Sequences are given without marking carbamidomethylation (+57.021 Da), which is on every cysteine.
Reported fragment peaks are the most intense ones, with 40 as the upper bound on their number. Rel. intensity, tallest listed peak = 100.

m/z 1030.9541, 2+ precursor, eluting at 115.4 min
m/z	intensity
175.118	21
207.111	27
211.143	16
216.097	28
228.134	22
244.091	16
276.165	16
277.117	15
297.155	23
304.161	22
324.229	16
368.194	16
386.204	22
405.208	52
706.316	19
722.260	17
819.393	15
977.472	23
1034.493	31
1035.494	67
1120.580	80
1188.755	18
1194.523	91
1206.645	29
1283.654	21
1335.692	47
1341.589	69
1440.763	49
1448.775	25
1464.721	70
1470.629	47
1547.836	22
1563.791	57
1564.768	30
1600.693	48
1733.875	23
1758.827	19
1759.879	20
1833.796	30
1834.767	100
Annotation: 175.118 y1; 216.097 internal GGT; 228.134 b2; 276.165 y2; 297.155 b3-18; 405.208 y3; 706.316 y5; 819.393 y6; 977.472 y8; 1034.493 y9; 1194.523 y10; 1341.589 y11; 1470.629 y12; 1833.796 y15
Interpretation: VQSFEEFCGGTLWDETR
Match confidence: 99%
Mods: only the fixed ones
Cleavages seen: 11 of 16
Source protein: ABC-type glutathione-S-conjugate transporter (MEDL_18528, A0A8S3RAR4)
Location: 2-18
Precursor neutral mass: 2059.894 Da

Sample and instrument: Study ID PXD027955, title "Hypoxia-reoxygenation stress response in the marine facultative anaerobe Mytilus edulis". Source organism: Mytilus edulis. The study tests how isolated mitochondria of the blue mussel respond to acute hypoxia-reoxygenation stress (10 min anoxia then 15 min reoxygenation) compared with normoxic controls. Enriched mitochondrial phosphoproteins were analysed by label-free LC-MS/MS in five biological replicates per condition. Proteins were subjected to digestion with trypsin. Instrument for these spectra: Q Exactive.